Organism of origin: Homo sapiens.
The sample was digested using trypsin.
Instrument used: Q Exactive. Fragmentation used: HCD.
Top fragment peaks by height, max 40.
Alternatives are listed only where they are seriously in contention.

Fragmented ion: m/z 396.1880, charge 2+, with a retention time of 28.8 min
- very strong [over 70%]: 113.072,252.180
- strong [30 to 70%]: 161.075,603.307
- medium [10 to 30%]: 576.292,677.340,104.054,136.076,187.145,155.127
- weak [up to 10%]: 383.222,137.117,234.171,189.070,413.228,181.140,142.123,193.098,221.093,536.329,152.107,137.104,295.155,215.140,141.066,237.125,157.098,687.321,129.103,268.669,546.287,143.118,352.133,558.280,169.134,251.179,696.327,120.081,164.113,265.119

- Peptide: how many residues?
  It has 7 residues.

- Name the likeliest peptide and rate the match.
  {"GMGYMPK[Label:13C(6)15N(2)]": "99%"}

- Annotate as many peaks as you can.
  - y(1) +K[Label:13C(6)15N(2)], 155.127
- y(2) +P, 252.180
- y(3) +M, 383.222
- y(4) +Y, 546.287
- y(5) +G, 603.307
- b(2) +GM, 189.070
- y(1)-H2O, 137.117
- y(2)-H2O, 234.171
- a(2), 161.075
- int GY-CO, 193.098
- int GY, 221.093
- int MGY, 352.133
- Imm-M, 104.054
- Imm-Y, 136.076